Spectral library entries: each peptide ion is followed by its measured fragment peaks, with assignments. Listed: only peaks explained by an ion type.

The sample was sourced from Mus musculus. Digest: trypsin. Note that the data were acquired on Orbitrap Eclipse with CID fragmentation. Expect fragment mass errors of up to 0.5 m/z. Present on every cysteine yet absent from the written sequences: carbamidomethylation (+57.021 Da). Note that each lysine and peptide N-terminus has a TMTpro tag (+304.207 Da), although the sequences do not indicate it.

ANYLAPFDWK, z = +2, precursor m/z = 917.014
1) [451.37, 136] y(1)+
2) [625.41, 90] a(3)+
3) [637.61, 631] y(2)+
4) [653.47, 200] b(3)+
5) [766.46, 467] b(4)+
6) [767.26, 67] b(4)+ M+1
7) [837.67, 999] b(5)+
8) [978.50, 77] y(5)-H2O+
9) [996.60, 879] y(5)+
10) [997.69, 235] y(5)+ M+1
11) [1067.64, 460] y(6)+
12) [1180.71, 140] y(7)+
13) [1196.65, 588] b(8)+
14) [1343.74, 66] y(8)+
15) [1382.82, 72] b(9)+
16) [1457.79, 123] y(9)+
Conf.: secure

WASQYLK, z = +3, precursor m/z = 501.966
1) [282.68, 101] y(2)++
2) [364.30, 161] y(3)++
3) [380.51, 142] b(4)-H2O++
4) [389.43, 85] b(4)++
5) [451.45, 999] y(1)+
6) [470.92, 866] b(5)++
7) [527.48, 635] b(6)++
8) [534.39, 24] a(2)+
9) [562.33, 68] b(2)+
10) [563.35, 31] b(2)+ M+1
11) [564.51, 363] y(2)+
12) [565.55, 140] y(2)+ M+1
13) [649.34, 48] b(3)+
14) [727.55, 154] y(3)+
15) [728.61, 26] y(3)+ M+1
16) [777.54, 287] b(4)+
17) [778.64, 42] b(4)+ M+1
18) [940.51, 199] b(5)+
19) [941.56, 48] b(5)+ M+1
Conf.: secure

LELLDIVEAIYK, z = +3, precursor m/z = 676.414
1) [451.38, 555] y(1)+
2) [452.49, 94] y(1)+ M+1
3) [501.48, 144] b(6)++
4) [551.16, 403] b(7)++
5) [596.53, 33] y(2)-H2O+
6) [597.45, 12] y(2)-H2O+ M+1
7) [614.41, 807] y(2)+
8) [615.65, 999] b(8)++
9) [650.88, 531] b(9)++
10) [707.41, 571] b(10)++
11) [709.40, 25] y(3)-H2O+
12) [727.55, 117] y(3)+
13) [728.52, 47] y(3)+ M+1
14) [773.58, 28] b(4)+
15) [789.35, 787] b(11)++
16) [798.46, 42] y(4)+
17) [799.55, 16] y(4)+ M+1
18) [888.63, 54] b(5)+
19) [889.55, 33] b(5)+ M+1
20) [927.49, 42] y(5)+
21) [928.53, 22] y(5)+ M+1
22) [1001.64, 67] b(6)+
23) [1002.65, 50] b(6)+ M+1
Conf.: secure

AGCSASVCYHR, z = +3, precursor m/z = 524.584
1) [295.22, 177] y(2)-NH3+
2) [312.28, 312] y(2)+
3) [318.14, 197] y(4)++
4) [475.34, 266] y(3)+
5) [518.83, 363] p-H2O+++
6) [565.30, 999] a(3)+
7) [593.28, 168] b(3)+
8) [631.14, 260] b(9)++
9) [635.30, 676] y(4)+
10) [680.32, 188] b(4)+
11) [699.36, 302] b(10)++
12) [734.43, 337] y(5)+
13) [735.40, 177] y(5)+ M+1
14) [751.33, 224] b(5)+
15) [821.44, 626] y(6)+
16) [822.30, 159] y(6)+ M+1
Conf.: secure